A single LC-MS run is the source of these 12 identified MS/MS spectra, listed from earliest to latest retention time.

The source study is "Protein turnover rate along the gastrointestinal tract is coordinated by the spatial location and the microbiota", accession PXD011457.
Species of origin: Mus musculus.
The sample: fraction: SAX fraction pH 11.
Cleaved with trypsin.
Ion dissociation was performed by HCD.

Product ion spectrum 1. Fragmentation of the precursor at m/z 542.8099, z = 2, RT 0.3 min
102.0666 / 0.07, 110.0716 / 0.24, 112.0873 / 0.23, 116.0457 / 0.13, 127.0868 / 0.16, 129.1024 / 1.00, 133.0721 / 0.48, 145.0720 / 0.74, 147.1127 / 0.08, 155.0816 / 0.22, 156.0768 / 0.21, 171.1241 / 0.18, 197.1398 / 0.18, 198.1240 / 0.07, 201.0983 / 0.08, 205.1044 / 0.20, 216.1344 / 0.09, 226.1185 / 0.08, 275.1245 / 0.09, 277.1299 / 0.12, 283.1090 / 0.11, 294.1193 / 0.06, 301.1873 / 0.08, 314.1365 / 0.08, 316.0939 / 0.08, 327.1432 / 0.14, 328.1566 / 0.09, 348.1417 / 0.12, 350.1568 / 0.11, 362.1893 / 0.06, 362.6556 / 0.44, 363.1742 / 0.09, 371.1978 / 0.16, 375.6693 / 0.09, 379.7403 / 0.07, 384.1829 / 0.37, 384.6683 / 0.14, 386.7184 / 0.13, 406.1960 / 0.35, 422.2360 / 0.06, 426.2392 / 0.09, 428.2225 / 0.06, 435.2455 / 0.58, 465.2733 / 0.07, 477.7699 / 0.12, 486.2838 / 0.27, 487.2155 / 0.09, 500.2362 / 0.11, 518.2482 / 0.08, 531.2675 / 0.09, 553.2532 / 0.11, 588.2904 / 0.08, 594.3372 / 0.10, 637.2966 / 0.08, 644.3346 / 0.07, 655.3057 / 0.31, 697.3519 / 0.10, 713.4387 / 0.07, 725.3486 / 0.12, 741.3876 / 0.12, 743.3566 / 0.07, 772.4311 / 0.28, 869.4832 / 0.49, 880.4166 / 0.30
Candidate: SKPPKRDEK - 90%
Chemical formula: C46H81N15O15; Explained intensity: 27%; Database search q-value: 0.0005; Organism: Mus musculus
Assigned peaks: y1 = 147.1127, y6 = 772.4311, y6²⁺ = 386.7184, y7 = 869.4832, y7²⁺ = 435.2455, b2 = 216.1344, y1-H2O = 129.1024, y7-H2O²⁺ = 426.2392, b2-H2O = 198.1240, imm R-NH3 = 112.0873

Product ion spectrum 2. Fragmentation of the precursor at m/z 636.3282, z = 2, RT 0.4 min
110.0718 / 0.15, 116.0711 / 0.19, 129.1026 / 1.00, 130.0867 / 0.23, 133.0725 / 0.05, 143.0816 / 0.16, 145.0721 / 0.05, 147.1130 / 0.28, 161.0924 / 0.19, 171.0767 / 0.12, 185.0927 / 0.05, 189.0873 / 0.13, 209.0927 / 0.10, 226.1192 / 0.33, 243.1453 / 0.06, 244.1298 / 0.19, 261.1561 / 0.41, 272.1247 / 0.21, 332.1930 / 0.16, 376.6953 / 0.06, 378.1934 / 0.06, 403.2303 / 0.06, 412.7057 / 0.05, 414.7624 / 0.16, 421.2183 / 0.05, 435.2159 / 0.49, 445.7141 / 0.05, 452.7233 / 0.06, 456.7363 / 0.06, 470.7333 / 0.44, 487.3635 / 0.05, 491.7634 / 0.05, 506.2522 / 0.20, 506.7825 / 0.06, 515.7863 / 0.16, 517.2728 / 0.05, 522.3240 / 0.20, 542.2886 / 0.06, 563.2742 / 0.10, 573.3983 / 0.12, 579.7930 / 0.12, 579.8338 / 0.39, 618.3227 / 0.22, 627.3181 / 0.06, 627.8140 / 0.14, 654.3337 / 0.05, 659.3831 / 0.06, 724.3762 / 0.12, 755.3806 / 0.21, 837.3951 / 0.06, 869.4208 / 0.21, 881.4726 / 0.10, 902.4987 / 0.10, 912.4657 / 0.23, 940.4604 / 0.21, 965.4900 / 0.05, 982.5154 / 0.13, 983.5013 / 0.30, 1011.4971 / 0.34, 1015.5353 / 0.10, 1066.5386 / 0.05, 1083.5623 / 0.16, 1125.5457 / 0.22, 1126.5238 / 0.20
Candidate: STTTARHNAANK - 99%
Chemical formula: C50H86N20O19; Explained intensity: 71%; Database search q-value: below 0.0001; Organism: Mus musculus
Assigned peaks: y1 = 147.1130, y2 = 261.1561, y3 = 332.1930, y4 = 403.2303, y5 = 517.2728, y6 = 654.3337, y8 = 881.4726, y9 = 982.5154, y9²⁺ = 491.7634, y10 = 1083.5623, y10²⁺ = 542.2886, b2 = 189.0873, b6 = 618.3227, b7 = 755.3806, b7²⁺ = 378.1934, b8 = 869.4208, b8²⁺ = 435.2159, b9 = 940.4604, b9²⁺ = 470.7333, b10 = 1011.4971, b10²⁺ = 506.2522, b11 = 1125.5457, b11²⁺ = 563.2742, y1-H2O = 129.1026, y1-NH3 = 130.0867, y2-H2O = 243.1453, y2-NH3 = 244.1298, y9-NH3 = 965.4900, y10-NH3 = 1066.5386, b2-H2O = 171.0767, b3-H2O = 272.1247, a2 = 161.0924, a9 = 912.4657, a10 = 983.5013, precursor-H2O²⁺ = 627.3181, precursor-NH3²⁺ = 627.8140, internal AA = 143.0816, imm H = 110.0718

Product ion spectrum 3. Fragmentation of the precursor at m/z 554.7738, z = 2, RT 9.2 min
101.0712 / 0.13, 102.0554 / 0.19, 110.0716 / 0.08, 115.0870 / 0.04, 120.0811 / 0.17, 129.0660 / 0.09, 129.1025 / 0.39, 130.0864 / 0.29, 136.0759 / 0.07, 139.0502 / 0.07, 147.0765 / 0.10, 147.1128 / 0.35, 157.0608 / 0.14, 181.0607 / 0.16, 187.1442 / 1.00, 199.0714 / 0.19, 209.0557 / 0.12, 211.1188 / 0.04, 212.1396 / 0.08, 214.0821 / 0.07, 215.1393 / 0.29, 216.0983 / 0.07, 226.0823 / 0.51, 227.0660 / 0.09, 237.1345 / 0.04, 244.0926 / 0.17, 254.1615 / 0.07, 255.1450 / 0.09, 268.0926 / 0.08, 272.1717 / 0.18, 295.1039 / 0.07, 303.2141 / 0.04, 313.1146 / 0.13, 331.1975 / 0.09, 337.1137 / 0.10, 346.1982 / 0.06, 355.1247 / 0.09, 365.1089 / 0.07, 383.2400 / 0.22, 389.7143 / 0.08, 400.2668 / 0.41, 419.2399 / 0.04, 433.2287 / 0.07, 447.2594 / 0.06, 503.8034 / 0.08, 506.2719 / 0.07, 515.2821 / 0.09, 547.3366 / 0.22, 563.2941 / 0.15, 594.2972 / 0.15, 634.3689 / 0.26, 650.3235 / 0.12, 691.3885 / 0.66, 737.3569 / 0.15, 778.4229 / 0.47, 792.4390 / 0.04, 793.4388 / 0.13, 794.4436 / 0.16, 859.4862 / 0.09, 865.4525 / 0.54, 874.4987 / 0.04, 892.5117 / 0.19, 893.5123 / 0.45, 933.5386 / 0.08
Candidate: ENSSGSFPRK - 99%
Chemical formula: C46H73N15O17; Explained intensity: 49%; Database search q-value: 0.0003; Organism: Mus musculus
Assigned peaks: y1 = 147.1128, y2 = 303.2141, y3 = 400.2668, y4 = 547.3366, y5 = 634.3689, y6 = 691.3885, y6²⁺ = 346.1982, y7 = 778.4229, y7²⁺ = 389.7143, y8 = 865.4525, y8²⁺ = 433.2287, b2 = 244.0926, y1-H2O = 129.1025, y1-NH3 = 130.0864, y3-NH3 = 383.2400, b2-H2O = 226.0823, b2-NH3 = 227.0660, b3-H2O = 313.1146, a1 = 102.0554, a2 = 216.0983, internal PR = 254.1615, imm F = 120.0811

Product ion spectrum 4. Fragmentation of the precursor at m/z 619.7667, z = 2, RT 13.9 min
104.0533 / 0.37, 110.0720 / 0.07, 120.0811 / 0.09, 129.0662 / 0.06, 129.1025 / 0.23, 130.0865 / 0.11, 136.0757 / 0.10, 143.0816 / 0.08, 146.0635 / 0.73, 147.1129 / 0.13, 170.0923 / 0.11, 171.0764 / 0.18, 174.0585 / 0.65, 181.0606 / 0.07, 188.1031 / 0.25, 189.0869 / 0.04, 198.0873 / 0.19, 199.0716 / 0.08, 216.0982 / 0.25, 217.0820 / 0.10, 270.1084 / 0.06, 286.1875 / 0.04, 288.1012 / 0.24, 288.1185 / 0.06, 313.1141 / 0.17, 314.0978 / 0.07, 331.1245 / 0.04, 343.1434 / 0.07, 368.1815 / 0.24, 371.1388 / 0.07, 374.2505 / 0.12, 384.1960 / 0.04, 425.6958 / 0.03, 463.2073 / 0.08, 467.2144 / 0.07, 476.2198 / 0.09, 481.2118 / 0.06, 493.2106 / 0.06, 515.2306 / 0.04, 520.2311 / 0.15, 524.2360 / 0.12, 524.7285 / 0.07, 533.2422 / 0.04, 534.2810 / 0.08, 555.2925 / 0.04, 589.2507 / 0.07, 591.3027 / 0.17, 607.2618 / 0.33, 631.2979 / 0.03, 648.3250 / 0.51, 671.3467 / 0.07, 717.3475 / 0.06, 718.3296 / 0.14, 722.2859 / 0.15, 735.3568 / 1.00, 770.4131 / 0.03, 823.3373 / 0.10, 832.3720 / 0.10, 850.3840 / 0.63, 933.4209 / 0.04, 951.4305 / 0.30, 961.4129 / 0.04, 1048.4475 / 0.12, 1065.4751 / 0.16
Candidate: (+42.01)-MNTDSGGC(+57.02)ARK - 99%
Chemical formula: C46H79N17O19S2; Explained intensity: 77%; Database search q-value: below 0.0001; Organism: Mus musculus
Assigned peaks: y1 = 147.1129, y3 = 374.2505, y4 = 534.2810, y5 = 591.3027, y6 = 648.3250, y7 = 735.3568, y7²⁺ = 368.1815, y8 = 850.3840, y8²⁺ = 425.6958, y9 = 951.4305, y9²⁺ = 476.2198, y10 = 1065.4751, y10²⁺ = 533.2422, b1 = 174.0585, b2 = 288.1012, y1-H2O = 129.1025, y1-NH3 = 130.0865, y2-NH3 = 286.1875, y6-NH3 = 631.2979, y7-H2O = 717.3475, y7-NH3 = 718.3296, y8-H2O = 832.3720, y9-H2O = 933.4209, y9-H2O²⁺ = 467.2144, y10-NH3 = 1048.4475, y10-H2O²⁺ = 524.2360, y10-NH3²⁺ = 524.7285, b3-H2O = 371.1388, a1 = 146.0635, internal NT-CO = 188.1031, internal TD-CO = 189.0869, internal NT-H2O = 198.0873, internal TD-H2O = 199.0716, internal NT = 216.0982, internal TD = 217.0820, internal NTD-H2O = 313.1141, internal NTD = 331.1245, imm M = 104.0533

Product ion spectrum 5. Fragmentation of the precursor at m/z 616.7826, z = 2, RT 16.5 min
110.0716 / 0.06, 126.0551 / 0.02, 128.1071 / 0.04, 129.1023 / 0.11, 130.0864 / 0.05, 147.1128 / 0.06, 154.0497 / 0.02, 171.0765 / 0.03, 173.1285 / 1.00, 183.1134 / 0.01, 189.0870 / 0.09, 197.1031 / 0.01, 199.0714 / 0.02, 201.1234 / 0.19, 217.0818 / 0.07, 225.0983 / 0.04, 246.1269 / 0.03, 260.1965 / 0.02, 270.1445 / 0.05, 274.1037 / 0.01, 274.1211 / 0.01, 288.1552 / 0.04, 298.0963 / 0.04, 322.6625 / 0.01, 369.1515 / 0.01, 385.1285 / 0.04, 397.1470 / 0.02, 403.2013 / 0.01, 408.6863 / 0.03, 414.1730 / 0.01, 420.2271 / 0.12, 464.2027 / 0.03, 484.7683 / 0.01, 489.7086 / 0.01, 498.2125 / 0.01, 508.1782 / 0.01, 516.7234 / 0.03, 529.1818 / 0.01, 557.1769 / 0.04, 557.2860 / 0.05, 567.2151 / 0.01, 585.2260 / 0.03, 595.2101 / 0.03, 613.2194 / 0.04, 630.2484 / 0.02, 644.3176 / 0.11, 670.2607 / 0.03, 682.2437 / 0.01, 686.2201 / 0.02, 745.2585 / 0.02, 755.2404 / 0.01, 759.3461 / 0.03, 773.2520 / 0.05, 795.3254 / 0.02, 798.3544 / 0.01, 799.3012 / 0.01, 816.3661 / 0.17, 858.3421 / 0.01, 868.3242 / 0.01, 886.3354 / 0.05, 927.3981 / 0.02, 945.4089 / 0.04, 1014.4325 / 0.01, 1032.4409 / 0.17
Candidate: SLSEGDSHC(+57.02)LK - 99%
Chemical formula: C49H81N15O20S; Explained intensity: 83%; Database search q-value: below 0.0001; Organism: Mus musculus
Assigned peaks: y1 = 147.1128, y2 = 260.1965, y3 = 420.2271, y4 = 557.2860, y5 = 644.3176, y5²⁺ = 322.6625, y6 = 759.3461, y7 = 816.3661, y7²⁺ = 408.6863, y8 = 945.4089, y9 = 1032.4409, y9²⁺ = 516.7234, b2 = 201.1234, b3 = 288.1552, y1-H2O = 129.1023, y1-NH3 = 130.0864, y3-NH3 = 403.2013, y7-H2O = 798.3544, y8-H2O = 927.3981, y8-H2O²⁺ = 464.2027, y9-H2O = 1014.4325, b2-H2O = 183.1134, b3-H2O = 270.1445, b8-H2O = 795.3254, a2 = 173.1285, internal SE-CO = 189.0870, internal SH-CO = 197.1031, internal SE-H2O = 199.0714, internal SE = 217.0818, internal SH = 225.0983, internal C(+57.02)L-CO = 246.1269, internal SEG = 274.1037, internal C(+57.02)L = 274.1211, internal HC(+57.02) = 298.0963, internal SHC(+57.02) = 385.1285, internal GDSH = 397.1470, internal SHC(+57.02)L = 498.2125, imm H = 110.0716

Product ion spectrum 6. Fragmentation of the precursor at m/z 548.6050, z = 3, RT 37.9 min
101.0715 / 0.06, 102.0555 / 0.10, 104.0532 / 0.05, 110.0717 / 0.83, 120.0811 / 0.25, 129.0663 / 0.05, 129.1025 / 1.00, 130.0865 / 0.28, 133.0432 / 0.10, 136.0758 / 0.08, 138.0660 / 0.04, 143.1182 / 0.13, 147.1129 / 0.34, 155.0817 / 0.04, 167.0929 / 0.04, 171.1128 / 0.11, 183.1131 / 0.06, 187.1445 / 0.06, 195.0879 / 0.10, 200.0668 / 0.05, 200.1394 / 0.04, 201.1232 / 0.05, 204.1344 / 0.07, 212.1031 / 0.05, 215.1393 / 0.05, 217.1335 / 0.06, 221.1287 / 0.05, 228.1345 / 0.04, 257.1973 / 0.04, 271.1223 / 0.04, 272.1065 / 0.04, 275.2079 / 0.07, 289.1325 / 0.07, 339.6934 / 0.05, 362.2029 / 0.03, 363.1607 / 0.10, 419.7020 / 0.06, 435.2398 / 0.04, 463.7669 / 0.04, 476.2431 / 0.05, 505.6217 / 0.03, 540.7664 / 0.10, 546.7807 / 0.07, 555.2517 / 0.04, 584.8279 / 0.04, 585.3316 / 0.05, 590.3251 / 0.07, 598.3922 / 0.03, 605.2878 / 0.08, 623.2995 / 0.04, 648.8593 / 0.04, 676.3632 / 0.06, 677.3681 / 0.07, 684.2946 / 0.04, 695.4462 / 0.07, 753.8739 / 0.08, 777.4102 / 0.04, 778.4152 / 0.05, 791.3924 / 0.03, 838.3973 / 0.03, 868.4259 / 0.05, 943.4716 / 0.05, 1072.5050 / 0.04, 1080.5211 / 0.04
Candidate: HGC(+57.02)VRDLLEEC(+57.02)KK - 99%
Chemical formula: C67H114N22O22S2; Explained intensity: 58%; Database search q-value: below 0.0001; Organism: Mus musculus
Assigned peaks: y1 = 147.1129, y2 = 275.2079, y3 = 435.2398, y12²⁺ = 753.8739, b2 = 195.0879, b6²⁺ = 363.1607, b7 = 838.3973, b7²⁺ = 419.7020, b8²⁺ = 476.2431, b9 = 1080.5211, b9²⁺ = 540.7664, b10²⁺ = 605.2878, y1-H2O = 129.1025, y1-NH3 = 130.0865, y2-H2O = 257.1973, a2 = 167.0929, imm E = 102.0555, imm H = 110.0717, imm C(cam) = 133.0432

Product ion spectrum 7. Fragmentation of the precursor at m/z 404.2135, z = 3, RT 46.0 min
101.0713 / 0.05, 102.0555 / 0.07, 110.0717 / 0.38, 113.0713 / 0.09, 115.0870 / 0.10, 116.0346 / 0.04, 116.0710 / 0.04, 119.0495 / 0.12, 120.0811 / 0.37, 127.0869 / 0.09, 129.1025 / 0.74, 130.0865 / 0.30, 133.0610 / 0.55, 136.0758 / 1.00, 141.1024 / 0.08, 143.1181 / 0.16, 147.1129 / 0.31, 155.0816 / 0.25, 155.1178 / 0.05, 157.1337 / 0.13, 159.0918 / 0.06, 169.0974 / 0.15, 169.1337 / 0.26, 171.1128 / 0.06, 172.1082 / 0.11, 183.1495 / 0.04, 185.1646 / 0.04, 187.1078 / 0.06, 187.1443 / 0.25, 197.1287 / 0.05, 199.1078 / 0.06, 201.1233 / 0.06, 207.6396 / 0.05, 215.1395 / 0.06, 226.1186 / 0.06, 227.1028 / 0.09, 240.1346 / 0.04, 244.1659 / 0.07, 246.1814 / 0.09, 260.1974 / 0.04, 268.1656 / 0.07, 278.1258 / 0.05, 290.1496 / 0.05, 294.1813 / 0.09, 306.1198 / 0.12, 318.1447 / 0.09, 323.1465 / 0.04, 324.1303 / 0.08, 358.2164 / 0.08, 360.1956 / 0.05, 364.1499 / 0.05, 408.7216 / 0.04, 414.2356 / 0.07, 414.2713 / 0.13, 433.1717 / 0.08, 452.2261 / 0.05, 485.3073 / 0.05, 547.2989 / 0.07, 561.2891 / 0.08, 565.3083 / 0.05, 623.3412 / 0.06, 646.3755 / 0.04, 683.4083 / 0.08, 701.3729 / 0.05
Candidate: EGHKLPVPGYN - 90%
Chemical formula: C55H83N15O16; Explained intensity: 33%; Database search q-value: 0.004; Organism: Mus musculus
Assigned peaks: y1 = 133.0610, b3 = 324.1303, b4 = 452.2261, b5 = 565.3083, y1-NH3 = 116.0346, y4-NH3 = 433.1717, b3-H2O = 306.1198, b5-H2O = 547.2989, a1 = 102.0555, internal PVP = 294.1813, internal PGY = 318.1447, imm H = 110.0717, imm Y = 136.0758

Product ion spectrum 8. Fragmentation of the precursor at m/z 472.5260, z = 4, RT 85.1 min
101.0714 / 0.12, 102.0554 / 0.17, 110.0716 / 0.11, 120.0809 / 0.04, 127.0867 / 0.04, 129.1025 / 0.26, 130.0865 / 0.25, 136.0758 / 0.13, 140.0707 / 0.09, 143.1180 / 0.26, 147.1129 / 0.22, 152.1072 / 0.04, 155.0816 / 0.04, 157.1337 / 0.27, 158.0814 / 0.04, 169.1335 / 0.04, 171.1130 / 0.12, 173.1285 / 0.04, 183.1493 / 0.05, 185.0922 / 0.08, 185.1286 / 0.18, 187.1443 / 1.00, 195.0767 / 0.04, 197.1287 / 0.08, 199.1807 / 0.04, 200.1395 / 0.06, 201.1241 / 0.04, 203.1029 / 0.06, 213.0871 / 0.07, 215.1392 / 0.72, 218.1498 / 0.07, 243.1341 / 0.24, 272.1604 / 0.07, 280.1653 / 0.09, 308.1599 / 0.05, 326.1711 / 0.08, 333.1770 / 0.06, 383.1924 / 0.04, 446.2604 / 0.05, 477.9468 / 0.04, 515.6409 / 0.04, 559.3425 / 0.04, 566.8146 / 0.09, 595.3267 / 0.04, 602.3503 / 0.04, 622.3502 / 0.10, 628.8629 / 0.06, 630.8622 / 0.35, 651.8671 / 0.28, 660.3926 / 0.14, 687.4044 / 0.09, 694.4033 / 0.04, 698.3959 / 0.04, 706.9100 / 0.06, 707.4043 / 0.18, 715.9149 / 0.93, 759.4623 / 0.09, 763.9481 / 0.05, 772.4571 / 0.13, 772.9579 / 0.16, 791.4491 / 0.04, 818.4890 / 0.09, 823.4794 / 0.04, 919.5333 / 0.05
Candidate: LETLGIGQRTPFRTGIK - 99%
Chemical formula: C84H143N25O24; Explained intensity: 56%; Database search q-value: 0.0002; Organism: Mus musculus
Assigned peaks: y1 = 147.1129, y7 = 818.4890, y8 = 919.5333, y10²⁺ = 602.3503, y11²⁺ = 630.8622, y12²⁺ = 687.4044, y13²⁺ = 715.9149, y14²⁺ = 772.4571, b2 = 243.1341, y1-H2O = 129.1025, y1-NH3 = 130.0865, y4-NH3²⁺ = 201.1241, y11-NH3²⁺ = 622.3502, y13-H2O²⁺ = 706.9100, y13-NH3²⁺ = 707.4043, y14-NH3²⁺ = 763.9481, b3-H2O = 326.1711, a2 = 215.1392, internal LG-CO = 143.1180, internal LG = 171.1130, internal TLG = 272.1604, imm Q = 101.0714, imm E = 102.0554, imm F = 120.0809, y14²⁺ M+1 = 772.9579

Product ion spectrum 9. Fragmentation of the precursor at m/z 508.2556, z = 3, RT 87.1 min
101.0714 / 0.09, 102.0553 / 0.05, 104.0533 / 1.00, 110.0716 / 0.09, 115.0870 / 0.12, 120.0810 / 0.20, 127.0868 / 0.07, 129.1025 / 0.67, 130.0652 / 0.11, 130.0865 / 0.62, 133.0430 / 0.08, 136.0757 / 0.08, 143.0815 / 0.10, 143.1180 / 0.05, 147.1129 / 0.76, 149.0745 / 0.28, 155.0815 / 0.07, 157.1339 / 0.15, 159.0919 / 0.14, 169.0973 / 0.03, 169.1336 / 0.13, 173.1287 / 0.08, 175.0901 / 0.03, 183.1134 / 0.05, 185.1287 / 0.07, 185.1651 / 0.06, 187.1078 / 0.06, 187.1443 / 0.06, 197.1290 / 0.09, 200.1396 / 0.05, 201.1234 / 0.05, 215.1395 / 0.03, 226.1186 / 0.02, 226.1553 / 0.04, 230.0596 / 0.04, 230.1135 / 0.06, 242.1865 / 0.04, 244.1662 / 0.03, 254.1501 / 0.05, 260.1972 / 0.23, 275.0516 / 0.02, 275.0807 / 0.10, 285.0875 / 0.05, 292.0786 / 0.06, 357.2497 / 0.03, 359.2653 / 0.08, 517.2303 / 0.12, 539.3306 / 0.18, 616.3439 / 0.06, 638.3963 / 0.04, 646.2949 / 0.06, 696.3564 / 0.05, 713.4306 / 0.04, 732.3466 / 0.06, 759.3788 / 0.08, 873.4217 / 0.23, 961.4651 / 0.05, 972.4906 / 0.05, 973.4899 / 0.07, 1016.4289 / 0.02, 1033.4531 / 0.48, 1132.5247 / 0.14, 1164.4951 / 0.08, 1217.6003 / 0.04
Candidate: MC(+57.02)NLRSTWDVIK - 90%
Chemical formula: C65H107N19O19S2; Explained intensity: 47%; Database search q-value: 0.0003; Organism: Mus musculus
Assigned peaks: y1 = 147.1129, y2 = 260.1972, y3 = 359.2653, y10²⁺ = 616.3439, y11²⁺ = 696.3564, b2 = 292.0786, b9 = 1164.4951, y1-H2O = 129.1025, y1-NH3 = 130.0865, y2-H2O = 242.1865, imm M = 104.0533, imm C(cam) = 133.0430, imm W = 159.0919

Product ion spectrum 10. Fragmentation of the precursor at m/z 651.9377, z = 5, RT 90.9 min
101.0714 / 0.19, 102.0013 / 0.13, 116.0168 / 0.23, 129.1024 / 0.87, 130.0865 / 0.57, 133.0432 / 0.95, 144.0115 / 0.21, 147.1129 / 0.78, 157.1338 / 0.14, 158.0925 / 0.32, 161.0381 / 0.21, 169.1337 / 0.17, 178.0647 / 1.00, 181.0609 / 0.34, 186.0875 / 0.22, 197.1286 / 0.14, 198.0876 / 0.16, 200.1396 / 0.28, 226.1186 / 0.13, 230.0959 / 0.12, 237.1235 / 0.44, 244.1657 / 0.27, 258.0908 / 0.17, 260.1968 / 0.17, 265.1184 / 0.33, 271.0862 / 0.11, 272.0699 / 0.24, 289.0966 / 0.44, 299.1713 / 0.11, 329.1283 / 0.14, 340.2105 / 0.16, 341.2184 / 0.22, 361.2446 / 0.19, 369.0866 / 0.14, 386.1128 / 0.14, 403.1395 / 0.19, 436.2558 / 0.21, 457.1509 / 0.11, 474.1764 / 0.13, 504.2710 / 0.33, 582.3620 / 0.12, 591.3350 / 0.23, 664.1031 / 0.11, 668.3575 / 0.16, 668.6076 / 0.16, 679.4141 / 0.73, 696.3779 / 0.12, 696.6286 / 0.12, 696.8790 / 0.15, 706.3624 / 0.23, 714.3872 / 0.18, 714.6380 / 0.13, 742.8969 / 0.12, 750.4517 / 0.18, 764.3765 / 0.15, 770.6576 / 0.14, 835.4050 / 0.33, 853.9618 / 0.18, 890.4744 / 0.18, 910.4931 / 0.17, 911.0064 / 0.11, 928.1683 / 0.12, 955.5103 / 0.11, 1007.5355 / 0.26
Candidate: C(+57.02)QNALQQVVARQGRPVVIC(+57.02)DKEDTETIK - 90%
Chemical formula: C135H231N43O46S2; Explained intensity: 40%; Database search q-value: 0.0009; Organism: Mus musculus
Assigned peaks: y1 = 147.1129, y2 = 260.1968, y3 = 361.2446, y5 = 591.3350, y6 = 706.3624, y7 = 835.4050, y23³⁺ = 890.4744, y24³⁺ = 928.1683, b2 = 289.0966, b3 = 403.1395, b4 = 474.1764, y1-H2O = 129.1024, y1-NH3 = 130.0865, b2-H2O = 271.0862, b2-NH3 = 272.0699, b3-NH3 = 386.1128, b4-NH3 = 457.1509, a1 = 133.0432, internal NAL = 299.1713, imm Q = 101.0714

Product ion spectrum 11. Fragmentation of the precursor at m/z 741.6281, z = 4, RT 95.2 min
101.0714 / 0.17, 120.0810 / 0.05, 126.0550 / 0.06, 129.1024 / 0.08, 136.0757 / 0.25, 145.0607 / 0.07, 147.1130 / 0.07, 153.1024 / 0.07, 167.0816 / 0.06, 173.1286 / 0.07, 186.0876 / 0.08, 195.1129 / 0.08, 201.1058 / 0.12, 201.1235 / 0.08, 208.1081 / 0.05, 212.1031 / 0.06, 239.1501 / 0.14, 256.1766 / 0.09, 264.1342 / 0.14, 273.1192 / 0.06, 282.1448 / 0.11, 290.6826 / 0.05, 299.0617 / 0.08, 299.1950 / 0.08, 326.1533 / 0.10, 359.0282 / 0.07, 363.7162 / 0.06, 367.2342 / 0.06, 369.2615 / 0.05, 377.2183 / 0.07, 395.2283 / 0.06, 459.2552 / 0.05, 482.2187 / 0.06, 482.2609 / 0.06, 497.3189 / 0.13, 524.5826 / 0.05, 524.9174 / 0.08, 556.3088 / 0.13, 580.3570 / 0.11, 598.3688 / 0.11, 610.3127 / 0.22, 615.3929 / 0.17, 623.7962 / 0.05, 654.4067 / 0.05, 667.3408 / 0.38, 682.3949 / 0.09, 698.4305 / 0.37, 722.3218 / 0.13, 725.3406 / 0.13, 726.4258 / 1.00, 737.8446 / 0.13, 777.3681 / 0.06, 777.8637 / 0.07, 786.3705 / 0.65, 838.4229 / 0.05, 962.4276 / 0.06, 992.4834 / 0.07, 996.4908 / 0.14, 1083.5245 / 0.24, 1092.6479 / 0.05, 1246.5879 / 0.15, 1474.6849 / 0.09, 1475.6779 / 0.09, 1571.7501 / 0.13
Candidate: VRLQTQPPSLSGQPPMYSGTLDC(+57.02)FRK - 99%
Chemical formula: C129H207N37O39S2; Explained intensity: 73%; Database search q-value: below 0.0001; Organism: Mus musculus
Assigned peaks: y1 = 147.1130, y4 = 610.3127, y5 = 725.3406, y6 = 838.4229, y8 = 996.4908, y9 = 1083.5245, y10 = 1246.5879, y10²⁺ = 623.7962, y12 = 1474.6849, y12²⁺ = 737.8446, y13²⁺ = 786.3705, y13³⁺ = 524.5826, b2 = 256.1766, b3 = 369.2615, b4 = 497.3189, b5 = 598.3688, b6 = 726.4258, b6²⁺ = 363.7162, y1-H2O = 129.1024, y13-H2O²⁺ = 777.3681, y13-NH3²⁺ = 777.8637, b2-NH3 = 239.1501, b2-NH3²⁺ = 120.0810, b5-H2O = 580.3570, b5-H2O²⁺ = 290.6826, a6 = 698.4305, internal SG = 145.0607, internal SL-CO = 173.1286, internal GQ = 186.0876, internal PP = 195.1129, internal SL = 201.1235, internal PPS-H2O = 264.1342, internal SGQ = 273.1192, internal PPS = 282.1448, internal PPM = 326.1533, internal PPSL = 395.2283, internal PPSLS = 482.2609, imm Q = 101.0714, imm Y = 136.0757, y13³⁺ M+1 = 524.9174, y12 M+1 = 1475.6779

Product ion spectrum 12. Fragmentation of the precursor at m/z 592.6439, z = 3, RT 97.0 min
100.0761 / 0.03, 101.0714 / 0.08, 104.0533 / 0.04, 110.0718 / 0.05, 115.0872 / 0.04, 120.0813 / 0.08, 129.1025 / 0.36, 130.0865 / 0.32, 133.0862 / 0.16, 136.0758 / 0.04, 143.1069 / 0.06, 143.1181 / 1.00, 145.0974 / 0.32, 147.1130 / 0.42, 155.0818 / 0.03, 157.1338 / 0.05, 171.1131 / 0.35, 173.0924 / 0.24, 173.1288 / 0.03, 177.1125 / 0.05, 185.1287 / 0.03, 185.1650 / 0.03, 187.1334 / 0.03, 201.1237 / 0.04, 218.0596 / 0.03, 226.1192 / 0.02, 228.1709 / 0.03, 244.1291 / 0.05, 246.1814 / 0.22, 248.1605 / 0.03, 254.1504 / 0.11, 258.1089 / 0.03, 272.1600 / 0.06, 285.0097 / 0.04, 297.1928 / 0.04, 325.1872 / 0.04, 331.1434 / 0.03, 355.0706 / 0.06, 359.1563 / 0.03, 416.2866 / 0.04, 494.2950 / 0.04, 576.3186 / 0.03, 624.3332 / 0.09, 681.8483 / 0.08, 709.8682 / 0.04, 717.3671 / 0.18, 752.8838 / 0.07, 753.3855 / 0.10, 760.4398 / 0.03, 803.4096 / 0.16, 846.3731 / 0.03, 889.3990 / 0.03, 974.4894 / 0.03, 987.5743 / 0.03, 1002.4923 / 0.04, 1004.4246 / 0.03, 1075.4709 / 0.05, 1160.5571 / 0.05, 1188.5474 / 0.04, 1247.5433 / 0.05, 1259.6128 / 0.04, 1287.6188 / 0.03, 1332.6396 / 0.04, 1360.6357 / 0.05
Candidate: AVTAADMEARLAC(+57.02)GLVK - 99%
Chemical formula: C74H130N22O24S2; Explained intensity: 79%; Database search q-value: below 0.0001; Organism: Mus musculus
Assigned peaks: y1 = 147.1130, y2 = 246.1814, y4 = 416.2866, y5 = 576.3186, y7 = 760.4398, y9 = 987.5743, y9²⁺ = 494.2950, y11²⁺ = 624.3332, y12²⁺ = 681.8483, y13²⁺ = 717.3671, y14²⁺ = 752.8838, y15²⁺ = 803.4096, b2 = 171.1131, b3 = 272.1600, b13 = 1360.6357, y1-H2O = 129.1025, y1-NH3 = 130.0865, y2-H2O = 228.1709, b3-H2O = 254.1504, b4-H2O = 325.1872, a2 = 143.1181, a13 = 1332.6396, internal TA-CO = 145.0974, internal TA-H2O = 155.0818, internal LA-CO = 157.1338, internal TA = 173.0924, internal VT-CO = 173.1288, internal LA = 185.1287, internal VT = 201.1237, internal C(+57.02)G = 218.0596, internal TAA-H2O = 226.1192, internal TAA = 244.1291, internal AAD = 258.1089, internal C(+57.02)GL = 331.1434, internal TAAD = 359.1563, imm M = 104.0533, y14²⁺ M+1 = 753.3855